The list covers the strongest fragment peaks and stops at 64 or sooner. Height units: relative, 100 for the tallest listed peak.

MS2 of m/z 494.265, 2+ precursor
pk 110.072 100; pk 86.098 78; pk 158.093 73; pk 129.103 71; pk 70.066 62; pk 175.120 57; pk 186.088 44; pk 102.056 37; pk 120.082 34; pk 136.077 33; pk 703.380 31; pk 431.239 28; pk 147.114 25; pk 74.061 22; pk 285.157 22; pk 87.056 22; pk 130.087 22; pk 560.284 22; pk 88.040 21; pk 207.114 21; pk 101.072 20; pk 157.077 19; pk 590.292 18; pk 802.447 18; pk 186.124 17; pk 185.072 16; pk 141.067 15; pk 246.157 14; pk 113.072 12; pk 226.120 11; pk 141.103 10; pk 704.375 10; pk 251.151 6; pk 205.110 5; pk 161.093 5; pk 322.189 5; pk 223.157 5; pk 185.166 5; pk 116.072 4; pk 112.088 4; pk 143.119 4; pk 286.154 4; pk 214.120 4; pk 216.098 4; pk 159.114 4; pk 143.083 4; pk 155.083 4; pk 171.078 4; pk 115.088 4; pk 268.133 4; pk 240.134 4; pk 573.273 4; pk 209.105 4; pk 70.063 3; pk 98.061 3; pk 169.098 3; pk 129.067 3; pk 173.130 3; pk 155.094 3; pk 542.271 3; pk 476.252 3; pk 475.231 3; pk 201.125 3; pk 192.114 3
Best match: NAVLNTEAR
Assignment confidence: confident, 99%
Elemental formula: C40H70N14O15 | Calculated mass: 986.5145 Da | Taxon: Homo sapiens | Observed mass: 986.515 Da
Explained peaks: {"175.120": "y1+", "246.157": "y2+", "476.252": "y4+", "590.292": "y5+", "703.380": "y6+", "802.447": "y7+", "186.088": "b2+", "285.157": "b3+", "268.133": "b3-NH3+", "87.056": "a1+", "158.093": "a2+", "74.061": "immonium T", "86.098": "immonium L/I", "102.056": "immonium E", "112.088": "immonium R-NH3"}

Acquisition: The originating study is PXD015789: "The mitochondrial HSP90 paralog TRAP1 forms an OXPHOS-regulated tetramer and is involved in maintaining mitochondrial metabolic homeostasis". Sample source (organism): Homo sapiens. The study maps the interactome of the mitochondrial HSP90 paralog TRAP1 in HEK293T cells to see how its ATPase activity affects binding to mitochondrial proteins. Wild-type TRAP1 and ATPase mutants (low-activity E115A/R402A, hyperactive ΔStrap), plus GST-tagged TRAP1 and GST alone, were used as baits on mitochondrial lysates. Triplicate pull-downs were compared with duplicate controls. Cleavage enzyme: trypsin. Fragmentation by HCD; spectra measured on Q Exactive.